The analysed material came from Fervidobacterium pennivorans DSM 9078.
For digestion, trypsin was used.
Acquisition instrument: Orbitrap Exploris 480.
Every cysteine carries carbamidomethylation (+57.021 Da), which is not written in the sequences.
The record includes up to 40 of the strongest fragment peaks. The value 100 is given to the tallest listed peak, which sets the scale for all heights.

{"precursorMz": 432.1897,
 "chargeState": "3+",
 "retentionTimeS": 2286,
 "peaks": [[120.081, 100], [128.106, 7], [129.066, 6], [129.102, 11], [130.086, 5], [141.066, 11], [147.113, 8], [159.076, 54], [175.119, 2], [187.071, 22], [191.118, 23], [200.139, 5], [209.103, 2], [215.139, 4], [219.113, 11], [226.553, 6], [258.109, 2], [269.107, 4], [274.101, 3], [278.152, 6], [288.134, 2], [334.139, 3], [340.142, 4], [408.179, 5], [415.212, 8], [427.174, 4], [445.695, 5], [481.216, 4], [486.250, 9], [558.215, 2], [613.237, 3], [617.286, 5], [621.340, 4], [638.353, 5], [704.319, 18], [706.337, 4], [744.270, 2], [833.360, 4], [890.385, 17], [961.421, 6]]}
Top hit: DAFAGESMAHMK [99%]
Mods: none
Chemical formula: C54H83N15O18S2
Monoisotopic mass: 1293.5482 Da
Precursor error: -0.7 ppm
Share of listed intensity explained: 86%
Source protein: Rubrerythrin (Ferpe_0520, H9UAW5)
Location: 11-22
Organism: Fervidobacterium pennivorans
Precursor neutral mass: 1293.547 Da
Specificity: one end was not made by the enzyme
Peak identities: 120.081 (immonium F) | 129.066 (internal AG) | 129.102 (y(1)-H2O) | 130.086 (y(1)-NH3) | 147.113 (y(1)) | 159.076 (a(2)) | 187.071 (b(2)) | 191.118 (internal AF-CO) | 209.103 (internal AH) | 219.113 (internal AF) | 258.109 (internal AGE) | 269.107 (internal HM) | 274.101 (internal GES) | 278.152 (y(2)) | 334.139 (b(3)) | 340.142 (internal MAH) | 408.179 (y(7)-H2O++) | 415.212 (y(3)) | 427.174 (internal SMAH) | 445.695 (y(8)++) | 481.216 (y(9)++) | 486.250 (y(4)) | 617.286 (y(5)) | 704.319 (y(6)) | 833.360 (y(7)) | 890.385 (y(8)) | 961.421 (y(9))